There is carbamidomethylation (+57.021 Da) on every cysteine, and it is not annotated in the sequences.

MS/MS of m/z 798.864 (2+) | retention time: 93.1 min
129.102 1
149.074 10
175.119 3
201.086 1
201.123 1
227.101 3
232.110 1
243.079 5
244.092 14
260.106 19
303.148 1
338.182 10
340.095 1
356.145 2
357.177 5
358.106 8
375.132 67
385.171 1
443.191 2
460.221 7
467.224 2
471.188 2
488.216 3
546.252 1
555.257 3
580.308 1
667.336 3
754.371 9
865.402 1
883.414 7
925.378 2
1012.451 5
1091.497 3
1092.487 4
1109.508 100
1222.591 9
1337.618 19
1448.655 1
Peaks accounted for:
- y(1), 175.119
- y(2), 338.182
- y(3), 467.224
- y(4), 580.308
- y(5), 667.336
- y(6), 754.371
- y(7), 883.414
- y(8), 1012.451
- y(9), 1109.508
- y(9)++, 555.257
- y(10), 1222.591
- y(11), 1337.618
- b(2), 260.106
- b(3), 375.132
- b(4), 488.216
- y(7)-H2O, 865.402
- y(9)-H2O, 1091.497
- y(9)-NH3, 1092.487
- y(9)-H2O++, 546.252
- y(12)-NH3, 1448.655
- b(2)-NH3, 243.079
- b(3)-NH3, 358.106
- b(4)-NH3, 471.188
- a(2), 232.110
- a(4), 460.221
- int SL, 201.123
- int PE, 227.101
- int QD, 244.092
- int PEE, 356.145
- int QDL, 357.177
Peptide: MQDLPEESSLEYR
Probability: 0.99
Other possibilities: nothing close
PTMs: none | Elemental formula: C67H105N17O26S | Theoretical neutral mass: 1595.7137 Da | Backbone bonds with an ion: 11 of 12 | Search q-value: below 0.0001 | Measured neutral mass: 1595.713 Da | Residues whose order the peaks leave open: M1-Q2

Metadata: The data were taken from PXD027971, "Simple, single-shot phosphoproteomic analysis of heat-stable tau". Species in the dataset: Macaca mulatta and Rattus norvegicus. Experimental condition: material: dorsolateral prefrontal cortex; time: 19.5 years of age; age group: aged, low tau phosphorylation; extract: heat-stable fraction, total lysate (unenriched). The proteins had been digested by trypsin. The spectra were recorded on Q Exactive.